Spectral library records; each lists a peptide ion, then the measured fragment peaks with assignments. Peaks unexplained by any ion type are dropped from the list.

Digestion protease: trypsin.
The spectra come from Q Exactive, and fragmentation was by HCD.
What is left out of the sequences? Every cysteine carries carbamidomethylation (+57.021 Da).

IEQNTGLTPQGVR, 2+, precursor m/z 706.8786
101.071 [28] [immonium Q]
102.056 [7] [immonium E]
143.118 [21] [int(GL-CO)]
171.113 [10] [int(GL)]
175.119 [22] [y1]
215.139 [27] [a2]
216.098 [7] [int(NT)]
226.119 [16] [int(PQ)]
240.098 [7] [int(EQ-H2O)]
243.109 [18] [int(QN)]
243.134 [26] [b2]
258.109 [9] [int(EQ)]
331.210 [12] [y3]
371.194 [20] [b3]
556.321 [100] [y5]
576.810 [39] [y11-H2O^2+]
585.812 [7] [y11^2+]
586.287 [8] [b5]
657.368 [66] [y6]
698.369 [10] [p-NH3^2+]
770.454 [18] [y7]
827.474 [82] [y8]
928.521 [39] [y9]
1025.544 [11] [y10-NH3]
1042.563 [45] [y10]
1153.595 [11] [y11-NH3]
1170.617 [25] [y11]
Posterior probability: 0.99

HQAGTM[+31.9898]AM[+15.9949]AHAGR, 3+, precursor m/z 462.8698
101.071 [6] [immonium Q]
110.072 [100] [immonium H]
112.087 [5] [immonium R-NH3]
157.109 [5] [y1-H2O]
175.119 [17] [y1]
220.622 [15] [y4^2+]
232.141 [17] [y2]
249.099 [18] [b2-NH3]
256.141 [5] [y5^2+]
266.125 [30] [b2]
303.178 [32] [y3]
320.628 [6] [b6-H2O^2+]
365.179 [4] [y7^2+]
440.237 [33] [y4]
441.539 [70] [p-CH4SO^3+]
446.693 [6] [y8^2+]
456.872 [4] [p-H2O^3+]
457.203 [5] [p-H2O^3+ iso1]
465.219 [5] [y9-CH4SO^2+]
477.223 [9] [b5-H2O]
493.728 [7] [y10-CH4SO^2+]
497.215 [6] [y9^2+]
511.275 [31] [y5]
525.727 [10] [y10^2+]
529.246 [25] [y11-CH4SO^2+]
552.239 [5] [y11-H2O^2+]
561.245 [24] [y11^2+]
594.314 [10] [y6-CH4SO]
616.269 [10] [y12-H2O^2+]
616.764 [14] [y12-NH3^2+]
625.276 [6] [y12^2+]
665.351 [6] [y7-CH4SO]
729.305 [11] [b7]
Posterior probability: 0.90